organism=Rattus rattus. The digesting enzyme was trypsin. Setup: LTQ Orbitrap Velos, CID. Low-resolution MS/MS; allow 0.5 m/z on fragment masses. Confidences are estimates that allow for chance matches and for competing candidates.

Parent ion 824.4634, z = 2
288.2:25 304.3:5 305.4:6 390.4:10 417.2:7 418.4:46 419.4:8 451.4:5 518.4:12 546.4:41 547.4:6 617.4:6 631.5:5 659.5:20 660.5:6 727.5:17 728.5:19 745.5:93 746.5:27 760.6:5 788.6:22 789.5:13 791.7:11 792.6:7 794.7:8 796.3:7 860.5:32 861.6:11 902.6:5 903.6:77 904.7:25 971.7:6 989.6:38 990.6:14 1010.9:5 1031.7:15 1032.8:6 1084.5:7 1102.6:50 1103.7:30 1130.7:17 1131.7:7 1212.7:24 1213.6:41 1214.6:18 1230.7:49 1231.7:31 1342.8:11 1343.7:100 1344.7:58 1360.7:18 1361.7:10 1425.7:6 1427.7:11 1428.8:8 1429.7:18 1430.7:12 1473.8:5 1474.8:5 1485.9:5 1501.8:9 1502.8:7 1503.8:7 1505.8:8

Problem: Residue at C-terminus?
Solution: Arginine, i.e. R.

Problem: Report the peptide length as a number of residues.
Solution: Number of residues: 11.

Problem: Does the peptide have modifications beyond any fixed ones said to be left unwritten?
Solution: The answer is yes: an iTRAQ 8-plex tag on the N-terminus.

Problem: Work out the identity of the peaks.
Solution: [(288.2, "y2+"), (390.4, "a1+"), (417.2, "y3+"), (418.4, "b1+"), (419.4, "b1+ M+1"), (518.4, "y4+"), (546.4, "b2+"), (547.4, "b2+ M+1"), (617.4, "y5+"), (631.5, "a3+"), (659.5, "b3+"), (660.5, "b3+ M+1"), (727.5, "y6-H2O+"), (728.5, "y6-NH3+"), (745.5, "y6+"), (746.5, "y6+ M+1"), (760.6, "a4+"), (788.6, "b4+"), (789.5, "b4+ M+1"), (860.5, "y7+"), (861.6, "y7+ M+1"), (903.6, "b5+"), (904.7, "b5+ M+1"), (971.7, "y8-H2O+"), (989.6, "y8+"), (990.6, "y8+ M+1"), (1031.7, "b6+"), (1032.8, "b6+ M+1"), (1084.5, "y9-H2O+"), (1102.6, "y9+"), (1103.7, "y9+ M+1"), (1130.7, "b7+"), (1131.7, "b7+ M+1"), (1212.7, "y10-H2O+"), (1213.6, "y10-NH3+ or b8-H2O+"), (1230.7, "y10+"), (1342.8, "b9-H2O+"), (1343.7, "b9-NH3+"), (1344.7, "b9-NH3+ M+1"), (1360.7, "b9+"), (1361.7, "b9+ M+1"), (1473.8, "b10+"), (1474.8, "b10+ M+1")]

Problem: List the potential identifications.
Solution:
1. (+304.21)-LQLEDQVTELR [99%]

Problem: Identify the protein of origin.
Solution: Calcium-binding and coiled-coil domain-containing protein 1 (Calcoco1, Q66HR5, Rattus norvegicus), residues 168 to 178.

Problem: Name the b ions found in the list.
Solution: b1, b2, b3, b4, b5, b6, b7, b9 and b10.

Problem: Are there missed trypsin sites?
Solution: No missed cleavages.